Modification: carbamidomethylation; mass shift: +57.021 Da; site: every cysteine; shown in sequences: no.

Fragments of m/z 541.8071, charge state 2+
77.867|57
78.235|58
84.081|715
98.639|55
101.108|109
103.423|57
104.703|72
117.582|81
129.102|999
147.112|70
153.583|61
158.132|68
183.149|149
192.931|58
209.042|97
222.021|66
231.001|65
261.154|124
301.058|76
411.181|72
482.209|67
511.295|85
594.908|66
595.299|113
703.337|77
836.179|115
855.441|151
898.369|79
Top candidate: KVALCHINK - high
Chemical formula: C47H83N15O12S | Calculated mass: 1081.6066 Da | Precursor mass error: -6.4 ppm | Matched intensity: 58% | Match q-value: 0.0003 | Order not fixed by the main ion series: K1-V2, A3-C5, H6-I7
Fragment annotation: y1 at 147.11 | y2 at 261.15 | y4 at 511.30 | y7 at 855.44 | y1-H2O at 129.10 | a1 at 101.11 | immonium K-NH3 at 84.08

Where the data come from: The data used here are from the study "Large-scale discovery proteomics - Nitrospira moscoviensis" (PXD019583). The sample under study is from Nitrospira moscoviensis. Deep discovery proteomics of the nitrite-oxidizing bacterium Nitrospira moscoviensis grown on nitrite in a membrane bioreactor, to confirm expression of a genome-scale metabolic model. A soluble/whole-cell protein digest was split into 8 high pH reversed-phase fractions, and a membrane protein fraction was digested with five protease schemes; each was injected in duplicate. Sample conditions: run type: fraction series; strain: M-1; genome: NZ_CP011801.1; material: cells; medium: NOB mineral salts medium with nitrite; setting: membrane bioreactor, steady state; extract: soluble protein fraction, high pH reversed-phase fractionated; fraction: high pH fraction 5. Proteins were cut into peptides with trypsin. Measurements were performed with Q Exactive as the instrument.